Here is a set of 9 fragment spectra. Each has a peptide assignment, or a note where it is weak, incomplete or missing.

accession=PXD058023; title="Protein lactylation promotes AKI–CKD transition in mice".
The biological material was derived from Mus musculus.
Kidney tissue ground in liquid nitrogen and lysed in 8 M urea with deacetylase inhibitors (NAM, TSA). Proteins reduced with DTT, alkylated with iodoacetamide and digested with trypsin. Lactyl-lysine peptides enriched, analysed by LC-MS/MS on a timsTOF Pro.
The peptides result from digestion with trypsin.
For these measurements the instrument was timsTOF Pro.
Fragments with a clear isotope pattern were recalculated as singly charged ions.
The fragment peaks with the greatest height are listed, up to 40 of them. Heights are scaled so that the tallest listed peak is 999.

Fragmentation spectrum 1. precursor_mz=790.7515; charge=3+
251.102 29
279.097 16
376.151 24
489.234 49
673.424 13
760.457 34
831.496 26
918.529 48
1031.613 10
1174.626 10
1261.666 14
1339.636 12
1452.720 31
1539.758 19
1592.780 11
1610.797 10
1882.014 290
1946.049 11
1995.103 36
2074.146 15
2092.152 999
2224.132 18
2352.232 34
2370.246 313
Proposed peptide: DYPLPDVAHVTMLSASQK(hib)ALK (40%)
Peak assignments: a2 = 251.102 | b2 = 279.097 | b3 = 376.151 | b4 = 489.234 | y5 = 673.424 | y6 = 760.457 | y7 = 831.496 | y8 = 918.529 | y9 = 1031.613 | b12 = 1339.636 | b13 = 1452.720 | b14 = 1539.758 | b15-H2O = 1592.780 | b15 = 1610.797 | y17 = 1882.014 | y18 = 1995.103 | y19-H2O = 2074.146 | y19 = 2092.152 | b20 = 2224.132 | prec = 2370.246

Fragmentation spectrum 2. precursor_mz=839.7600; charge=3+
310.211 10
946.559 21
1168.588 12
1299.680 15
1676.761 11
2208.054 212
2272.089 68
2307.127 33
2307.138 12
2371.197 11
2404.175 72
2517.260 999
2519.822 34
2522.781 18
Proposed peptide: IPVPEDK(lac)YTALVDQEEKEDVK (30%)
Peak assignments: b3 = 310.211 | b10-H2O = 1168.588 | b11 = 1299.680 | y18 = 2208.054 | b19 = 2272.089 | y19 = 2307.127 | y20 = 2404.175 | prec = 2517.260

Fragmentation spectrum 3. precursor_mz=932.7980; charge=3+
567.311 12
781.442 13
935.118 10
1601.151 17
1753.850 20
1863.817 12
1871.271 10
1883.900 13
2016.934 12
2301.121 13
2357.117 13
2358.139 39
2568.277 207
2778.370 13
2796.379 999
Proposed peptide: LDPIGAK(hib)FDPYEHEALFHTPVEGK (40%)
Peak assignments: b6 = 567.311 | b7 = 781.442 | y15 = 1753.850 | y19 = 2301.121 | y20 = 2358.139 | y22 = 2568.277 | prec = 2796.379

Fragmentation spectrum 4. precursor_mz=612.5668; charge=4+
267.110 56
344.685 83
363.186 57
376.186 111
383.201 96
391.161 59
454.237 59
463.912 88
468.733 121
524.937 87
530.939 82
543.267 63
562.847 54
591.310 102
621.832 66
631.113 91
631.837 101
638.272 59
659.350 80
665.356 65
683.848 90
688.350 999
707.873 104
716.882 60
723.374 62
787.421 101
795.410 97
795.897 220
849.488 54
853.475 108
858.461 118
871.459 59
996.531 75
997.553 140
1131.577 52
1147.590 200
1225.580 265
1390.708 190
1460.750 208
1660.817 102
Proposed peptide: EHPHVSFVK(hib)LEAEAVPEVSEK (35%)
Peak assignments: b2 = 267.110 | y6²⁺ = 344.685 | y3 = 363.186 | b9³⁺ = 383.201 | b11³⁺ = 463.912 | y5 = 591.310 | b10-H2O²⁺ = 621.832 | y6 = 688.350 | y7 = 787.421 | b13²⁺ = 795.410 | y8 = 858.461 | b15-H2O²⁺ = 871.459 | b9 = 1147.590 | b12 = 1460.750 | b14 = 1660.817

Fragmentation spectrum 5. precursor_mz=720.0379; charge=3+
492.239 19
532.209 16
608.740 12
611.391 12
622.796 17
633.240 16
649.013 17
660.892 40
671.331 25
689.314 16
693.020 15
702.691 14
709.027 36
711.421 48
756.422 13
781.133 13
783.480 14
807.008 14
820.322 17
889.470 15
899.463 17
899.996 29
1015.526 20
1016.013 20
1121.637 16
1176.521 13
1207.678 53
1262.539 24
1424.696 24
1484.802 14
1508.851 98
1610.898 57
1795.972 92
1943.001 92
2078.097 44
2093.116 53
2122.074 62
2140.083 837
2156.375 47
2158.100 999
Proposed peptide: QSM(ox)WTSTISSHLATK(hib)HLK (80%)
Peak assignments: y4 = 611.391 | b5-NH3 = 633.240 | y11²⁺ = 660.892 | y12²⁺ = 711.421 | y6 = 783.480 | b7-H2O = 820.322 | y15-H2O²⁺ = 889.470 | y17²⁺ = 1015.526 | y10 = 1207.678 | b11 = 1262.539 | y13 = 1508.851 | y15 = 1795.972 | y16 = 1943.001 | prec = 2158.100

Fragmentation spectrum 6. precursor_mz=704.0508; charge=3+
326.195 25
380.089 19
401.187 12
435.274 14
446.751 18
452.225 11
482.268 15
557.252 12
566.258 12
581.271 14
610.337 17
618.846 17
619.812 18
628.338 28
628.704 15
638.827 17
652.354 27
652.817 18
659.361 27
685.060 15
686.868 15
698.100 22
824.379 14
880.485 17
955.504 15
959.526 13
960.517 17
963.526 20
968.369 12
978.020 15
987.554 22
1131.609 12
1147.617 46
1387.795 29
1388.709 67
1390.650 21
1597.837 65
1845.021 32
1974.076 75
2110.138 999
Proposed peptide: HQK(cm)VVEIAPATHLDPQLR (40%)
Peak assignments: b7²⁺ = 446.751 | b3 = 452.225 | b8²⁺ = 482.268 | y5-H2O = 610.337 | y5 = 628.338 | b17-H2O²⁺ = 959.526 | b8 = 963.526 | y17-H2O²⁺ = 978.020 | b10 = 1131.609 | y10 = 1147.617 | b14 = 1597.837 | y16 = 1845.021 | prec = 2110.138

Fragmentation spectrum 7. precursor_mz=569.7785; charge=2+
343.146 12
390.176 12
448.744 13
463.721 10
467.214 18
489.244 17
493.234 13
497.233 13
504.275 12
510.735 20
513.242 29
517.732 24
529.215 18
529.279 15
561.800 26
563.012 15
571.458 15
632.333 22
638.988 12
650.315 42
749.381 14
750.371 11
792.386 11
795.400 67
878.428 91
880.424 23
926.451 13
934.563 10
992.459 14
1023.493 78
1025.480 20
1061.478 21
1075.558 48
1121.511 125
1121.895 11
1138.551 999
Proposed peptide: LM(ox)EVC(cam)K(hib)EK (35%)
Peak assignments: b3 = 390.176 | b4 = 489.244 | y7²⁺ = 513.242 | y4 = 650.315 | y5 = 749.381 | y6 = 878.428 | b7 = 992.459 | y7 = 1025.480

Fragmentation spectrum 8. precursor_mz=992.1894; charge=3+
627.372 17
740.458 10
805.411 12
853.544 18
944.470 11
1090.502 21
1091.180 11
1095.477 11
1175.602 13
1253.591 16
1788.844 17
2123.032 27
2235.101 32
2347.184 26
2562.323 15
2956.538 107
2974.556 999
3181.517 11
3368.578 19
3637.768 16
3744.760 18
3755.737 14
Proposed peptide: ELGLK(hib)LLYAVNTHC(cam)HADHITGTGVLR (40%)
Peak assignments: b5 = 627.372 | b6 = 740.458 | b7 = 853.544 | y17²⁺ = 944.470 | y16 = 1788.844 | y20 = 2235.101 | y22 = 2562.323 | prec = 2974.556

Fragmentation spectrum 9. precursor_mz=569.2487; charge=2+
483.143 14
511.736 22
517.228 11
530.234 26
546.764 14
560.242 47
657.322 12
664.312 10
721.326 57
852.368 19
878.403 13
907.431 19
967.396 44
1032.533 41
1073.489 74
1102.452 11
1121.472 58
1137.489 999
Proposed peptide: DDHDK(hib)M(ox)FK (30%) or DDHDKM(ox)FK(hib) (10%)
Peak assignments (best match): b4 = 483.143 | y7²⁺ = 511.736 | prec-H2O²⁺ = 560.242 | y6 = 907.431 | prec = 1137.489